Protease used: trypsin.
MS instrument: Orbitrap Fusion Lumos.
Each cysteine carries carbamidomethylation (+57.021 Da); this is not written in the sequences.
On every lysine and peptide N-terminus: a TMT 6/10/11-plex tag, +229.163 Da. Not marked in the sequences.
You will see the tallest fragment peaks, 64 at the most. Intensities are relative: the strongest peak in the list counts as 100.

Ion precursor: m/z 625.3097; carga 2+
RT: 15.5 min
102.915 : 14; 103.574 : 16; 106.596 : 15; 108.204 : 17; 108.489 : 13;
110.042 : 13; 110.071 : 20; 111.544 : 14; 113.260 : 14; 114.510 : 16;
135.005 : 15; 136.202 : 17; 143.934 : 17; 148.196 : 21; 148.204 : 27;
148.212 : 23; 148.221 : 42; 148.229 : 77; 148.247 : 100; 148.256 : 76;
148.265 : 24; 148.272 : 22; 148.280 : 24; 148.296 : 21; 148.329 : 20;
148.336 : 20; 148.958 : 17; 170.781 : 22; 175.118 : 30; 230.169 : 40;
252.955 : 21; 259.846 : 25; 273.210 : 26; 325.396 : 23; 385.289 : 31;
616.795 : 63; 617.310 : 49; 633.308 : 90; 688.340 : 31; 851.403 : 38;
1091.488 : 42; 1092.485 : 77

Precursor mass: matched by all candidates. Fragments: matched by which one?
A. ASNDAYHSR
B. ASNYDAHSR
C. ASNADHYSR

A; ASNDAYHSR.

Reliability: probable
Fragment matches:
- y1 +R, 175.118
- y5, 633.308
- b4, 617.310
- b5 +A, 688.340
- b6 +Y, 851.403
- a1, 273.210
- parent-NH3++, 616.795
- immonium H, 110.071
- intact tag, 230.169